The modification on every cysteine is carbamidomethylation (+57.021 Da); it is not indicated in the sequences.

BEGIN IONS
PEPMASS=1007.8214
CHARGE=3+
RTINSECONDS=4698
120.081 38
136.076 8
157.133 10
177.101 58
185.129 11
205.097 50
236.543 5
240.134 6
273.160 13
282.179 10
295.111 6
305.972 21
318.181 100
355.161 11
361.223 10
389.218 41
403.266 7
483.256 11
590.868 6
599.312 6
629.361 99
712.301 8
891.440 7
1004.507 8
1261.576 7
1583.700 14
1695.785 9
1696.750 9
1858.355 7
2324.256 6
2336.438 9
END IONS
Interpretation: GFLAIDGFTQYLLSSECDIFDPEQKK
Match confidence: fairly confident, 90%
PTMs: only the fixed ones; Precursor error: -1.8 ppm; Share of listed intensity explained: 78%; Bonds covered: 6 of 25; Protein: Inactive phospholipase C-like protein 1 (PLCL1, Q15111); Residues: 370-395; Neutral mass: 3020.442 Da; Residues the ladder does not order: G1-F2, I5-L12, L13-D21, P22-E23, Q24-K26
What each peak is: 120.081 [imm(F)] | 136.076 [imm(Y)] | 157.133 [LA-CO internal] | 177.101 [a2] | 185.129 [LA internal] | 205.097 [b2] | 318.181 [b3] | 355.161 [PEQ internal] | 361.223 [a4] | 389.218 [b4] | 403.266 [y3] | 483.256 [PEQK internal] | 599.312 [b6-H2O] | 629.361 [y5] | 1261.576 [y10-H2O] | 1695.785 [y14]

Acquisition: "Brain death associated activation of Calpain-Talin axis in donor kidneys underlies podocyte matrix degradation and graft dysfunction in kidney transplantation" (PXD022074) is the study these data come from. The sample material stems from Homo sapiens. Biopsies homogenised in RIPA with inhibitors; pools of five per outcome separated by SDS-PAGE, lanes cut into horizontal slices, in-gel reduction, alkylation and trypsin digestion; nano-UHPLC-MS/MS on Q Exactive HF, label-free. Conditions of this sample: run type: fraction series; material: kidney cortex biopsy, pooled; fraction: gel slice 06. The protease here was trypsin. Instrument of acquisition: Q Exactive HF.